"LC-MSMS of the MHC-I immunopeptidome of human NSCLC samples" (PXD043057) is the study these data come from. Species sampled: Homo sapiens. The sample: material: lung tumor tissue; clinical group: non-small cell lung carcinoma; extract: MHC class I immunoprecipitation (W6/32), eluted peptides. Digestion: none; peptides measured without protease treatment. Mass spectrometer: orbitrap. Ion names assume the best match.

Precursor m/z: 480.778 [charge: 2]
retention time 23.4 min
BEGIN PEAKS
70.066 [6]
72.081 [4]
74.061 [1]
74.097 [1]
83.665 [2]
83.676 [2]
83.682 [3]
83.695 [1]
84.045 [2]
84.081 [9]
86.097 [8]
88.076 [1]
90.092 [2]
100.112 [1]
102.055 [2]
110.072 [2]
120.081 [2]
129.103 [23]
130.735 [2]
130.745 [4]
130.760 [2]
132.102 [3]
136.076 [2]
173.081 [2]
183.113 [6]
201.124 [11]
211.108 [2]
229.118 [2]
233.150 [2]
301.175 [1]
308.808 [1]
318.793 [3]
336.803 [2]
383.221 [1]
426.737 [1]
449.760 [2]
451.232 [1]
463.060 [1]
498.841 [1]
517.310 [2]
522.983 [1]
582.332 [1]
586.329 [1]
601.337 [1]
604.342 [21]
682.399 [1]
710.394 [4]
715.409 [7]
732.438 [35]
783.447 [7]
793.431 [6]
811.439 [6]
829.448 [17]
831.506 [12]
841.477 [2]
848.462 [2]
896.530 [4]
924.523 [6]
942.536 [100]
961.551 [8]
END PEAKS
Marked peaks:
m/z 132.102: y(1)
m/z 233.150: y(2)
m/z 517.310: y(4)
m/z 604.342: y(5)
m/z 732.438: y(6)
m/z 831.506: y(7)
m/z 229.118: b(2)
m/z 829.448: b(7)
m/z 586.329: y(5)-H2O
m/z 715.409: y(6)-NH3
m/z 211.108: b(2)-H2O
m/z 582.332: b(5)-H2O
m/z 710.394: b(6)-H2O
m/z 811.439: b(7)-H2O
m/z 102.055: a(1)
m/z 201.124: a(2)
m/z 72.081: immonium V
m/z 74.061: immonium T
m/z 84.045: immonium E-H2O
m/z 84.081: immonium K-NH3
m/z 86.097: immonium L/I
Top candidate: EVKSRQTL
Confidence: 99%
Theoretical neutral mass: 959.5400 Da
Backbone bonds with an ion: 6 of 7
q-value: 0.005
Species: Homo sapiens
Measured neutral mass: 959.541 Da
Order not fixed by the main ion series: R5-Q6